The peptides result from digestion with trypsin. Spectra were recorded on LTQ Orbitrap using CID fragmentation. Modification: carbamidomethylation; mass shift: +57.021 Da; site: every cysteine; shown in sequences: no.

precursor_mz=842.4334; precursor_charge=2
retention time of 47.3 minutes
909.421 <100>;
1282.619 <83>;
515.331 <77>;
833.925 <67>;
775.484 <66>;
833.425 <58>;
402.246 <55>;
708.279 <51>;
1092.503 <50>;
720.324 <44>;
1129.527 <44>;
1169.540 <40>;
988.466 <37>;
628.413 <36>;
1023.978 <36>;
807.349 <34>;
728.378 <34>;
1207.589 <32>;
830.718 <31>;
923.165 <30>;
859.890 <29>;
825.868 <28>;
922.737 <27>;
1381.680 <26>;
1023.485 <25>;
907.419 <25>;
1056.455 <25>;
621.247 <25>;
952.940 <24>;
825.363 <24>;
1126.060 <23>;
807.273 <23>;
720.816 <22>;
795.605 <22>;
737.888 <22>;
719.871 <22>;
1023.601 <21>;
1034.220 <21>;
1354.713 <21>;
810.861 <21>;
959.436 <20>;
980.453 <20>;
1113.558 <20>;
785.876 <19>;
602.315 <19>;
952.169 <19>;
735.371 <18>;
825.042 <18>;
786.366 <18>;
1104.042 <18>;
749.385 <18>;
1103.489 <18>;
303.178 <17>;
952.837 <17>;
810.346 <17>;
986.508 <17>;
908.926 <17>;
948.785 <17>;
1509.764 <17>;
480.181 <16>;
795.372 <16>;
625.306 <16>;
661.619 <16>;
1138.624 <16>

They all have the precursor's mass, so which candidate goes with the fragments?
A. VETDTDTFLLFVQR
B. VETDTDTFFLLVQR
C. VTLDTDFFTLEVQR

Final answer: B, VETDTDTFFLLVQR. The matched b and y ions number 10 for A, 14 for B and 5 for C.

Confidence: 0.99
Peak annotations: 303.178 [y2]; 402.246 [y3]; 515.331 [y4]; 628.413 [y5]; 775.484 [y6]; 1023.601 [y8]; 1138.624 [y9]; 1354.713 [y11]; 728.378 [y12++]; 1056.455 [b9]; 1169.540 [b10]; 1282.619 [b11]; 1381.680 [b12]; 1509.764 [b13]; 719.871 [y12-NH3++]; 833.425 [prec-H2O++]; 833.925 [prec-NH3++]